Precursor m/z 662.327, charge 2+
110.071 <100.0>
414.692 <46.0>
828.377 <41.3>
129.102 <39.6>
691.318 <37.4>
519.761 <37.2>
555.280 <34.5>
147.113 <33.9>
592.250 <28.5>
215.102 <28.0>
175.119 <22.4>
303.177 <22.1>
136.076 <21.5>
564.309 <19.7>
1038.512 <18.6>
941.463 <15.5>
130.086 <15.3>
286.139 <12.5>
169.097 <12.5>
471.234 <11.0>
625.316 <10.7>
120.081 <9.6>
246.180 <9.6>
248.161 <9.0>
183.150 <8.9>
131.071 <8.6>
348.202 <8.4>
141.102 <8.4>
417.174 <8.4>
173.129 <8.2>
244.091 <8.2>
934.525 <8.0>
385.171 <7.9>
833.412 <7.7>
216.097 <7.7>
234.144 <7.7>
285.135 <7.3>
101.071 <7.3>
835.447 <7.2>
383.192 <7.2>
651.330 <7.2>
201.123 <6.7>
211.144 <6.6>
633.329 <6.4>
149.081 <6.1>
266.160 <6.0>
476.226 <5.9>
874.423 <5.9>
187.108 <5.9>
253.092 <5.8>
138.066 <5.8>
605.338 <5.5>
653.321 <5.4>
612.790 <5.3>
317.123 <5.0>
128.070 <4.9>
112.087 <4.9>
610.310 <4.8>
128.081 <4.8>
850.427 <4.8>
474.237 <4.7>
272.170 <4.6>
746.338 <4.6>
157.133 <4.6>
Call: VDAPLHVC(+57.02)EQR (confidence 0.99)
Mods: carbamidomethylation on C8
Formula: C55H90N18O18S
Cleavages seen: 9 of 10
Protein: Bifunctional 3'-phosphoadenosine 5'-phosphosulfate synthase 1 (PAPSS1, O43252)
Position in protein: 158-168
Species: Homo sapiens
Precursor neutral mass: 1322.639 Da
Peak assignments: 110.071 = Imm-H | 414.692 = y6^2 | 828.377 = y6 | 691.318 = y5 | 519.761 = y8^2 | 555.280 = y9^2 | 592.250 = y4 | 215.102 = b2 | 175.119 = y1 | 303.177 = y2 | 1038.512 = y8 | 941.463 = y7 | 286.139 = b3 | 169.097 = int. AP | 471.234 = y7^2 | 183.150 = int. PL-CO | 348.202 = int. PLH | 141.102 = int. AP-CO | 101.071 = Imm-Q | 383.192 = b4 | 211.144 = int. PL | 633.329 = b6 | 874.423 = b8-H2O | 187.108 = a2 | 605.338 = a6 | 653.321 = precursor-H2O^2 | 612.790 = y10^2 | 112.087 = Imm-R-NH3

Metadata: Source organism: Homo sapiens. Recorded for this sample: run type: fraction series; strain: MHCC97H; material: cells; health: hepatocellular carcinoma; method: Q Exactive, data-dependent LC-MS/MS. Fragment ions were generated by HCD.